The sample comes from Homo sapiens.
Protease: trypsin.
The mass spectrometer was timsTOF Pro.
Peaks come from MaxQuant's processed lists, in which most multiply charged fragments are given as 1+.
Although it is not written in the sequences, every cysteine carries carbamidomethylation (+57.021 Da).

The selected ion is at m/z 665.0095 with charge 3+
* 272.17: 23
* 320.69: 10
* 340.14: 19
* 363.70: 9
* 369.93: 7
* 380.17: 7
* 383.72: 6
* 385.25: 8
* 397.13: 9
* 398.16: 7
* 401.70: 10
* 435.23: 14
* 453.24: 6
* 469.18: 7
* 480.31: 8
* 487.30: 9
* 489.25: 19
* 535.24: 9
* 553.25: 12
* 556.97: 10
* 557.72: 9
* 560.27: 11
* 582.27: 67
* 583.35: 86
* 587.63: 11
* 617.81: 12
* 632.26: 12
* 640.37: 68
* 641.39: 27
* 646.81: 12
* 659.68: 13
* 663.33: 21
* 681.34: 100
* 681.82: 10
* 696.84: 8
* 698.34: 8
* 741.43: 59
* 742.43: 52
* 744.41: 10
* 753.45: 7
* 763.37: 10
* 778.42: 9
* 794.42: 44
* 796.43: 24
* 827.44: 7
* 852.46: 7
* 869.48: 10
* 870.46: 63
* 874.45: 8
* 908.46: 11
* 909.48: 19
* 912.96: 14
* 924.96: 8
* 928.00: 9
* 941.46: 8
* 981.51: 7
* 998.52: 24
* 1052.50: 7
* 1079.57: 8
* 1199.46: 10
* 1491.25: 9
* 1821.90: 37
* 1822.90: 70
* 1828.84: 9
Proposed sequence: MHALEVLNSQETGPTLPR (very high)
Theoretical neutral mass: 1992.0099 Da | Error: -1.6 ppm | Explained intensity: 53% | Backbone bonds with an ion: 12 of 17 | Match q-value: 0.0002 | Termini: one end was not made by the enzyme | Residues whose order the peaks leave open: M1-A3, L4-E5, P14-T15, P17-R18
Fragment annotation:
* 272.17: 23 <y2>
* 320.69: 10 <y6^2>
* 340.14: 19 <b3>
* 363.70: 9 <n/a>
* 369.93: 7 <n/a>
* 380.17: 7 <n/a>
* 383.72: 6 <n/a>
* 385.25: 8 <y3>
* 397.13: 9 <n/a>
* 398.16: 7 <n/a>
* 401.70: 10 <n/a>
* 435.23: 14 <n/a>
* 453.24: 6 <n/a>
* 469.18: 7 <n/a>
* 480.31: 8 <n/a>
* 487.30: 9 <n/a>
* 489.25: 19 <b9-H2O^2>
* 535.24: 9 <n/a>
* 553.25: 12 <n/a>
* 556.97: 10 <n/a>
* 557.72: 9 <n/a>
* 560.27: 11 <n/a>
* 582.27: 67 <b5>
* 583.35: 86 <y5>
* 587.63: 11 <n/a>
* 617.81: 12 <b11-H2O^2>
* 632.26: 12 <n/a>
* 640.37: 68 <y6>
* 641.39: 27 <n/a>
* 646.81: 12 <n/a>
* 659.68: 13 <n/a>
* 663.33: 21 <b6-H2O>
* 681.34: 100 <b6>
* 681.82: 10 <n/a>
* 696.84: 8 <n/a>
* 698.34: 8 <n/a>
* 741.43: 59 <y7>
* 742.43: 52 <n/a>
* 744.41: 10 <n/a>
* 753.45: 7 <n/a>
* 763.37: 10 <n/a>
* 778.42: 9 <n/a>
* 794.42: 44 <b7>
* 796.43: 24 <n/a>
* 827.44: 7 <y15^2>
* 852.46: 7 <y8-H2O>
* 869.48: 10 <n/a>
* 870.46: 63 <y8>
* 874.45: 8 <n/a>
* 908.46: 11 <b8>
* 909.48: 19 <n/a>
* 912.96: 14 <n/a>
* 924.96: 8 <n/a>
* 928.00: 9 <n/a>
* 941.46: 8 <n/a>
* 981.51: 7 <y9-NH3>
* 998.52: 24 <y9>
* 1052.50: 7 <n/a>
* 1079.57: 8 <n/a>
* 1199.46: 10 <n/a>
* 1491.25: 9 <n/a>
* 1821.90: 37 <n/a>
* 1822.90: 70 <n/a>
* 1828.84: 9 <n/a>